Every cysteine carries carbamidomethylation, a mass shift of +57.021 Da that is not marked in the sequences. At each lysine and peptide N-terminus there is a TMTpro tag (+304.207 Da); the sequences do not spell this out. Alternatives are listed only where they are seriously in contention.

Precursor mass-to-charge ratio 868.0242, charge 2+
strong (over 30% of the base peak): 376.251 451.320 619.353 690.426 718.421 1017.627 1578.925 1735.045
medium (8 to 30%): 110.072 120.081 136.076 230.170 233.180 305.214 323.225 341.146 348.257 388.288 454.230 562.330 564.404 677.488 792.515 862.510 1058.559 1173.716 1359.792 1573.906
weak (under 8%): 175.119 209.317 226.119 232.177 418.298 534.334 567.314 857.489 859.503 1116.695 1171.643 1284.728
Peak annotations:
451.320	y1
564.404	y2
677.488	y3
792.515	y4
1017.627	y6
1116.695	y7
1173.716	y8
1359.792	y9
376.251	b1
562.330	b2
619.353	b3
718.421	b4
1058.559	b7
1171.643	b8
1284.728	b9
348.257	a1
534.334	a2
690.426	a4
859.503	precursor-NH3++
1735.045	precursor
226.119	int. PQ
341.146	int. PQD
454.230	int. PQDL
567.314	int. PQDLI
305.214	tag ion
Shortlist: {"AWGVPQDLIK": 0.99}
PTMs: only the fixed ones; Calculated mass: 1734.0325 Da; Error: +0.8 ppm; Explained intensity: 76%; Bond coverage: 8 of 9; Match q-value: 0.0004

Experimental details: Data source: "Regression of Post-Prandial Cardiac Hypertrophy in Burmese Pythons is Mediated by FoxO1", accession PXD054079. Origin (species): Python bivittatus. Protein cleavage by trypsin. Note that the instrument was Q Exactive HF-X. Processing: isotope clusters collapsed and converted to charge 1; other peaks left as measured.